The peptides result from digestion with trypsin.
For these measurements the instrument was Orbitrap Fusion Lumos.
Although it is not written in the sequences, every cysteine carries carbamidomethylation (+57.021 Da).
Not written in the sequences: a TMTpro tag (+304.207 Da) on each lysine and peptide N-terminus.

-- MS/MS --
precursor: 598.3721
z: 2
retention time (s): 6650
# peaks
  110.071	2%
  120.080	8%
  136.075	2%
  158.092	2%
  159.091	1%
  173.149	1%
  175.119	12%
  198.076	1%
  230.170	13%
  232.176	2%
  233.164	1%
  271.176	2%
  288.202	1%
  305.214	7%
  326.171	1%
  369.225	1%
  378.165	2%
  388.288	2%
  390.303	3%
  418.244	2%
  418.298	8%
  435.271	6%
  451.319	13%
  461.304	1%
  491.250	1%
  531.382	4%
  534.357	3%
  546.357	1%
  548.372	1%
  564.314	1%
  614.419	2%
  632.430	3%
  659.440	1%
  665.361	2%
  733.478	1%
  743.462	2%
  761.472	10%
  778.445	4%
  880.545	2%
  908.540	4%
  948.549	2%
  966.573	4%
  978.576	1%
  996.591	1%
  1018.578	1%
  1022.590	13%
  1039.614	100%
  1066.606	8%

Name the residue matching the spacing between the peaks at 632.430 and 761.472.
The match is glutamate (E): gap 129.042, residue mass 129.043.

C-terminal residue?
Arginine, i.e. R.

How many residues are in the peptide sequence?
7 residues long.

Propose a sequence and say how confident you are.
- ILTEFLR 99%

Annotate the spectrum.
175.119: y_1, 288.202: y_2, 435.271: y_3, 564.314: y_4, 665.361: y_5, 778.445: y_6, 418.298: b_1, 531.382: b_2, 632.430: b_3, 761.472: b_4, 908.540: b_5, 158.092: y_1-NH3, 271.176: y_2-NH3, 418.244: y_3-NH3, 614.419: b_3-H2O, 743.462: b_4-H2O, 390.303: a_1, 733.478: a_4, 880.545: a_5, 378.165: internal-TEF, 491.250: internal-LTEF, 120.080: imm F, 305.214: intact tag

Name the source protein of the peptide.
Protein Niban 2 (Niban2, Q8R1F1), residues 24 to 30.